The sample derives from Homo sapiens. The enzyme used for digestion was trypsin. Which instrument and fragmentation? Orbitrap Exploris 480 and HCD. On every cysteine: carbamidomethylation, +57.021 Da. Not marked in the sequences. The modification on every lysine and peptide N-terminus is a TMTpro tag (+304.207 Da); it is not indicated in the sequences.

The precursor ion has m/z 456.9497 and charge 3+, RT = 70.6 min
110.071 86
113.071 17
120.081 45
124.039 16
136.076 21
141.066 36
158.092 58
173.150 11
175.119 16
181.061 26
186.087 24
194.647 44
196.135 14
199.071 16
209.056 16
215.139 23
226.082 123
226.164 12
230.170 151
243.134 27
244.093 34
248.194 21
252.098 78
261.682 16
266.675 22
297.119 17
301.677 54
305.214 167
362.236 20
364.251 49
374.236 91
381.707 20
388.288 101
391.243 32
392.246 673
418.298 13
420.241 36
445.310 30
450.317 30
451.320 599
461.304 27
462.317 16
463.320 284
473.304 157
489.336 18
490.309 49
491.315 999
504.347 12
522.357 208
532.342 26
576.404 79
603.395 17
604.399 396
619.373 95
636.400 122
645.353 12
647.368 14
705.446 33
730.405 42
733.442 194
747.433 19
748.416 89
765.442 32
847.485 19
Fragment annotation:
y1: 451.320
y1^2+: 226.164
y2: 522.357
y2^2+: 261.682
y3: 636.400
y4: 765.442
b1: 392.246
b2: 491.315
b3: 604.399
b4: 733.442
b5: 847.485
y2-H2O: 504.347
y3-NH3: 619.373
y4-H2O: 747.433
y4-NH3: 748.416
b2-H2O: 473.304
a1: 364.251
a2: 463.320
a3: 576.404
a4: 705.446
internal-NA-CO: 158.092
internal-NA: 186.087
internal-IE-CO: 215.139
internal-EN-H2O: 226.082
internal-IE: 243.134
internal-EN: 244.093
tag ion: 305.214
Putative peptide: SVIENAK, high or SVLENAK, very low
PTMs: only the fixed ones
Monoisotopic mass: 1367.8270 Da
Intensity explained: 78%
Bond coverage: 6 of 6
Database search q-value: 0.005
Order not shown by the fragments: none